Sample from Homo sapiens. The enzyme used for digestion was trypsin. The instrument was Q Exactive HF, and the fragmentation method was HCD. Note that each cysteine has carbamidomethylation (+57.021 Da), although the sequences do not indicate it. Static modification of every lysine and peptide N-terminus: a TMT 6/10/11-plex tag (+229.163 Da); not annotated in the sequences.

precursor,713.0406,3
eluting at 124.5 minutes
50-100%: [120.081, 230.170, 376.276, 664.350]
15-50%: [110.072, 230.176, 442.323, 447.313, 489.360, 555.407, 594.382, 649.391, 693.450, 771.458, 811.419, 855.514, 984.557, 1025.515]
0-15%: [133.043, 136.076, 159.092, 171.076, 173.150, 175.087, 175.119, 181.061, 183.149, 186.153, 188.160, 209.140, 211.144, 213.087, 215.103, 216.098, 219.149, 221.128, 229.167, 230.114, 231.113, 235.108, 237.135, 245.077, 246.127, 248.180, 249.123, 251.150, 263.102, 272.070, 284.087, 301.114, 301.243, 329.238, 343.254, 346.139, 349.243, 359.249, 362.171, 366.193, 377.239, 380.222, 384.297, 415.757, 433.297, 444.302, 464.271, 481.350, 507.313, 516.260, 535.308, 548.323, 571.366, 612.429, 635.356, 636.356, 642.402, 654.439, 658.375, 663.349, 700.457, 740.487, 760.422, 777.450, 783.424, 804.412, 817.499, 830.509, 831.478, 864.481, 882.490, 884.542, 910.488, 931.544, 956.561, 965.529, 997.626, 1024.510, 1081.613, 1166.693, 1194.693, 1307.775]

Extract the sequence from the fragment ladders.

With a charge of 3+, the precursor at m/z 713.0406 amounts to 2136.100 Da as a neutral molecule.

The y ladder begins at 19.018 (water plus a proton) and is read from the C-terminus:
y1 376.276: +357.258 = K(+229.16)
y2 489.360: +113.084 = L/I
y3 649.391: +160.031 = C(+57.02)
y4 777.450: +128.059 = Q
y5 864.481: +87.031 = S
y6 965.529: +101.048 = T
Interval from the last y ion to the full peptide (MH+): 1171.58 = an unread stretch

b series, N-terminal end first, starting from the mass of a proton (1.007):
b1 377.239: +376.232 = F with the terminal +229.16
b2 464.271: +87.032 = S
b3 535.308: +71.037 = A
b4 664.350: +129.042 = E
b5 811.419: +147.069 = F
b6 910.488: +99.069 = V
b7 1025.515: +115.027 = D

b 1025.515 plus y 965.529 differs from the neutral mass plus two protons by 147.07 = F

The matching sequence is FSAEFVDFTSQCLK, which has a calculated mass of 2136.097 Da. Note that the steps do not separate L from I.

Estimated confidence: confident, 99%
Ion assignments: 120.08 [F immonium] | 133.04 [C(cam) immonium] | 215.10 [int(VD)] | 216.10 [int(SQ)] | 221.13 [int(FT-CO)] | 230.17 [tag ion] | 231.11 [int(FT-H2O)] | 235.11 [int(DF-CO)] | 249.12 [int(FT)] | 263.10 [int(DF)] | 349.24 [a1] | 359.25 [y1-NH3] | 362.17 [int(FVD)] | 376.28 [y1] | 377.24 [b1] | 464.27 [b2] | 489.36 [y2] | 507.31 [a3] | 535.31 [b3] | 636.36 [a4] | 649.39 [y3] | 664.35 [b4] | 760.42 [y4-NH3] | 777.45 [y4] | 783.42 [a5] | 811.42 [b5] | 864.48 [y5] | 882.49 [a6] | 910.49 [b6] | 965.53 [y6] | 1025.52 [b7]
Probably mixed in: VLLGQDEPLIHVFAK (3+), giving 442.32 [b2] | 447.31 [y2] | 555.41 [b3] | 594.38 [y3] | 612.43 [b4] | 693.45 [y4] | 740.49 [b5] | 830.51 [y5] | 855.51 [b6] | 984.56 [b7] | 1081.61 [b8] | 1194.69 [b9] | 1307.78 [b10]